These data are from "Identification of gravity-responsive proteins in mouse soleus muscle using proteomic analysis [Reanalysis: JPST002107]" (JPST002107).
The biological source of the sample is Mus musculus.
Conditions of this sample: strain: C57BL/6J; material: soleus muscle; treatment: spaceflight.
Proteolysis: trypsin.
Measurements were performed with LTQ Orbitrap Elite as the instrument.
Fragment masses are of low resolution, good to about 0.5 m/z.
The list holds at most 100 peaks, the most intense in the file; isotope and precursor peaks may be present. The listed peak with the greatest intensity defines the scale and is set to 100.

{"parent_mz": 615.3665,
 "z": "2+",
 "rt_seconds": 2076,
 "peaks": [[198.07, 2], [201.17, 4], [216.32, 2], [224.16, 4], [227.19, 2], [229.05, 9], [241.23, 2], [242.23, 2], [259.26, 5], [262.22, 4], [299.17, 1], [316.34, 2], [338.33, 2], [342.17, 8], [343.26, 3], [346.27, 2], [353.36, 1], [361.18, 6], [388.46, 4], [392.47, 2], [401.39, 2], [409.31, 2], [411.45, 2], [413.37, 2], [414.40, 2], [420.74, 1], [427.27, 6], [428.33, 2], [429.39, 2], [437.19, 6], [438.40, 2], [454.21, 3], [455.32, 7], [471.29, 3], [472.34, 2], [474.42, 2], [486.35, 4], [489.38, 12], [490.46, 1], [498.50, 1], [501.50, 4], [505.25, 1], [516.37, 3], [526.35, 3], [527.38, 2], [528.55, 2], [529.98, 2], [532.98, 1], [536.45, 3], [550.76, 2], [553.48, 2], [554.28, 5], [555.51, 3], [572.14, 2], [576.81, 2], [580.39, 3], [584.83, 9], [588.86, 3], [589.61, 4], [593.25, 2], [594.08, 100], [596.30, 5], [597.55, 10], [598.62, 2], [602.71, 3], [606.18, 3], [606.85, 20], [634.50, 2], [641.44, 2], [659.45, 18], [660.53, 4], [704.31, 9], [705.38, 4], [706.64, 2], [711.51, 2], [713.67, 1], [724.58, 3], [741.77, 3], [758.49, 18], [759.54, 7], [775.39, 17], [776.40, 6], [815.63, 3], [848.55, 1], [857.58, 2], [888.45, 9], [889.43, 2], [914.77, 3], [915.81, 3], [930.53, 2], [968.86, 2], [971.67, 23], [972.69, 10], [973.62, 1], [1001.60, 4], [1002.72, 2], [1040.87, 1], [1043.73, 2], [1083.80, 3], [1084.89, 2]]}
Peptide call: SK[+43.0058]GGVVGIKVDK (moderate) or [+43.0058]-SKGGVVGIKVDK (very weak)
Localization is not certain.
Labelled peaks for the leading candidate:
262.22 y2
361.18 y3
489.38 y4
659.45 y6
758.49 y7
971.67 y10
486.35 y10++
259.26 b2
316.34 b3
1083.80 b11
641.44 y6-H2O
242.23 b2-NH3
454.21 b5-H2O
455.32 b5-NH3
554.28 b6-NH3
490.46 y4 M+1
660.53 y6 M+1
759.54 y7 M+1
972.69 y10 M+1